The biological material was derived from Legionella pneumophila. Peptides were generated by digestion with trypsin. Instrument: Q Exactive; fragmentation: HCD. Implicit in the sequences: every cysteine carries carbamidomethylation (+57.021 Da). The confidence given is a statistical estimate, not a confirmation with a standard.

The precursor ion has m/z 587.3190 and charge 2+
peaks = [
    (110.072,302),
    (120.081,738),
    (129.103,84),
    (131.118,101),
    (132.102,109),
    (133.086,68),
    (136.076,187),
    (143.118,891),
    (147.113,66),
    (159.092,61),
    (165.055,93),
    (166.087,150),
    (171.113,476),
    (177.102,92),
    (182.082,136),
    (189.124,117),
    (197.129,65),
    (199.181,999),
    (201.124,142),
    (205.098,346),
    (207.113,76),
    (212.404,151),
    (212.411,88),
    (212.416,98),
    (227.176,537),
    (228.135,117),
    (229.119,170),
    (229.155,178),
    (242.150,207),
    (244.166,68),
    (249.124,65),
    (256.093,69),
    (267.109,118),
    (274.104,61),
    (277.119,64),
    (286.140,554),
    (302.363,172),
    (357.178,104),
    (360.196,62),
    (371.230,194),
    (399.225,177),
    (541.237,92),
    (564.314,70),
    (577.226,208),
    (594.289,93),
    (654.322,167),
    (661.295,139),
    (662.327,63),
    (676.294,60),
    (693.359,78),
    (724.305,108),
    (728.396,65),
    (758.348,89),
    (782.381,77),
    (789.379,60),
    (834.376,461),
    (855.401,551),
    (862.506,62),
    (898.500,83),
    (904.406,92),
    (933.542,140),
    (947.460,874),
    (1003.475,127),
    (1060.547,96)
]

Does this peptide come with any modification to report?
No, there is none to report.

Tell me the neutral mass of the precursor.
Taking the proton mass 1.00728 off the m/z and then multiplying by 2 gives 1172.623 Da.

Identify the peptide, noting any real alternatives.
LLLGDRPDQF, 0.99

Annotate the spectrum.
immonium F	120.081
y1	166.087
a2	199.181
b2	227.176
y2-NH3	277.119
internal-LGD	286.140
internal-LLGD	399.225
y5	662.327
y7	834.376
y8	947.460
y9	1060.547

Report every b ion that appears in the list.
b2.

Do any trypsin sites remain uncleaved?
No, none.

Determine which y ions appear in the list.
y1, y5, y7, y8 and y9.

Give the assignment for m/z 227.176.
The annotation at m/z 227.176 is b2, which stands for the first 2 residues (LL), charge 1+.